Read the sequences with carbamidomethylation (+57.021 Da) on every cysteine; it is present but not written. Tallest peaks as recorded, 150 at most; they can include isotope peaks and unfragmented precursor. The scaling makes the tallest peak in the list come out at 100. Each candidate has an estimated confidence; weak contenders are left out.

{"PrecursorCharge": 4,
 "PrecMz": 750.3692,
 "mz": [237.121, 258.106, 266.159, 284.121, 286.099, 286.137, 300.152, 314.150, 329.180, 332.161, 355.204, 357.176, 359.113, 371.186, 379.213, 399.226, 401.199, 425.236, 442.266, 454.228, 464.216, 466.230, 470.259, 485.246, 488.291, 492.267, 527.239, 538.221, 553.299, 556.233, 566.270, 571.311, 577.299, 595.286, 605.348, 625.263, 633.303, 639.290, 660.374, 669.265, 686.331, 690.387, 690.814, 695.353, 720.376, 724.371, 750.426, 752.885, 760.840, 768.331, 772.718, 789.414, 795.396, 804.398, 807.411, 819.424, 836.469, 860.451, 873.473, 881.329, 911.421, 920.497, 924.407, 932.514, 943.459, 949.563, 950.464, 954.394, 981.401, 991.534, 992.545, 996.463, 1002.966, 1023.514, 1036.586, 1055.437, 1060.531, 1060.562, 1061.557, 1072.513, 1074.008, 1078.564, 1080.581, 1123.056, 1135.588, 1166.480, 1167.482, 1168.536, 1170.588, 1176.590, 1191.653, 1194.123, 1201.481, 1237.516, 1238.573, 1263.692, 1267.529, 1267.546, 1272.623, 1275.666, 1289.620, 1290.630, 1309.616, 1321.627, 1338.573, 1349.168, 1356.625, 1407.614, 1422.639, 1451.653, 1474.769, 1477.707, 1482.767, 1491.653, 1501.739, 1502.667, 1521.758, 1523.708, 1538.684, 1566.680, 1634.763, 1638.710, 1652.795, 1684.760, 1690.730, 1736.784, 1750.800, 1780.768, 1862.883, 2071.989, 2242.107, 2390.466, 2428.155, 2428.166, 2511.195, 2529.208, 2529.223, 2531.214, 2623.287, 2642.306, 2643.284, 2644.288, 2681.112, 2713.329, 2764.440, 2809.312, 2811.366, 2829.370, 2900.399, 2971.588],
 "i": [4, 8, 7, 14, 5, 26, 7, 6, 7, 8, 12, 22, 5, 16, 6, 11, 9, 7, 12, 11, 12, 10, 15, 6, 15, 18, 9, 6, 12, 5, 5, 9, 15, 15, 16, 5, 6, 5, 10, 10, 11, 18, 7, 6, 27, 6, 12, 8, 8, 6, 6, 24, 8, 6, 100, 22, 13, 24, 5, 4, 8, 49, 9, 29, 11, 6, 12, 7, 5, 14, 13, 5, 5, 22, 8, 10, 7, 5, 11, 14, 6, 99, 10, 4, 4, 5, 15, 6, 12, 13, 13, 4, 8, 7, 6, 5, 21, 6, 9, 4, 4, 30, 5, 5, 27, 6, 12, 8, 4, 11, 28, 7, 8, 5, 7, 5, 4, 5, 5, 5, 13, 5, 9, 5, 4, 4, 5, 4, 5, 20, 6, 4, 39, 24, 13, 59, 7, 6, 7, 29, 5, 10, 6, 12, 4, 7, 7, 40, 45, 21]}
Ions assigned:
- y3+, 355.204
- y4+, 492.267
- y5+, 605.348
- y6+, 720.376
- y7+, 807.411
- y8+, 920.497
- y9+, 991.534
- y10+, 1078.564
- y11+, 1191.653
- y14+, 1474.769
- y19+, 2071.989
- y21+, 2242.107
- y23+, 2428.155
- y24+, 2529.208
- y25+, 2642.306
- y25++, 1321.627
- y26+, 2713.329
- y27+++, 943.459
- b3+, 286.137
- b4+, 357.176
- b5+, 470.259
- b6+, 571.311
- b7+, 686.331
- b17+, 1736.784
- b26+, 2644.288
- y2-H2O+, 266.159
- y7-H2O+, 789.414
- y10-H2O+, 1060.562
- y10-NH3+, 1061.557
- y24-H2O+, 2511.195
- y27-NH3+, 2811.366
- b6-H2O+, 553.299
- b27-H2O++, 1349.168
- a4+, 329.180
- a5+, 442.266
- y9+ iso1, 992.545
Peptide candidates: {"VADALTN(+0.98)AVAHVDDMPN(+0.98)ALSALSDLHAHK": "very likely"}
PTMs: deamidation on N7 and deamidation on N17
Chemical formula: C128H204N36O45S
Calculated mass: 2997.4502 Da
Precursor mass error: -0.8 ppm
Intensity explained: 42%
Cleavages seen: 19 of 28
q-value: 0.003
Neutral mass: 2997.448 Da

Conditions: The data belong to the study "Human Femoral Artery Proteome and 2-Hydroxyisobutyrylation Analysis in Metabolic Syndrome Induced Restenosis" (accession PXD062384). The material is from Homo sapiens. enzyme=trypsin. The measurements were made on timsTOF Pro. Multiply charged fragments may be listed at their singly charged m/z, since the data were charge-deconvoluted.